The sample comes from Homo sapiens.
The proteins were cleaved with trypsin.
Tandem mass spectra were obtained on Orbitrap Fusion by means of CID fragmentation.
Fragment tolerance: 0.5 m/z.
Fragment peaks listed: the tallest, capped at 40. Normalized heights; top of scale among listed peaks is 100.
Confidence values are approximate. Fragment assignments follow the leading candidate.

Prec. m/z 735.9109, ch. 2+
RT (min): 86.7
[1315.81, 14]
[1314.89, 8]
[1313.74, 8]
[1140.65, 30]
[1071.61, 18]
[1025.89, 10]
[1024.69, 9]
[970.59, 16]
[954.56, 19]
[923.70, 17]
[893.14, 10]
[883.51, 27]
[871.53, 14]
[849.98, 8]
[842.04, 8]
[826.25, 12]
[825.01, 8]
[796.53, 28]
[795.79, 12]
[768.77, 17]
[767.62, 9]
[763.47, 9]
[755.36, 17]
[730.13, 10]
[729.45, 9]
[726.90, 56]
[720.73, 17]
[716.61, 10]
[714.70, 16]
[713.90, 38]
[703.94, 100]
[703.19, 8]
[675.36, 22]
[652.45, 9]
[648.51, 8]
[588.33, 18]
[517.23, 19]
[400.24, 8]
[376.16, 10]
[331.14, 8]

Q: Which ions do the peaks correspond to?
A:
331.14,b1
400.24,y4
517.23,b2
588.33,b3
675.36,b4
726.90,p-18^2+
755.36,b5-17
796.53,y8
871.53,b6
883.51,y9
954.56,y10
970.59,b7
1071.61,b8
1140.65,y11

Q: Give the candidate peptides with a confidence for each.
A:
1) (+229.16)-TWASPVVTPGAR	fairly high, 90%

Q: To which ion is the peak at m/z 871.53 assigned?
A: What appears at m/z 871.53 is b6, namely the first 6 residues (TWASPV), charge 1+.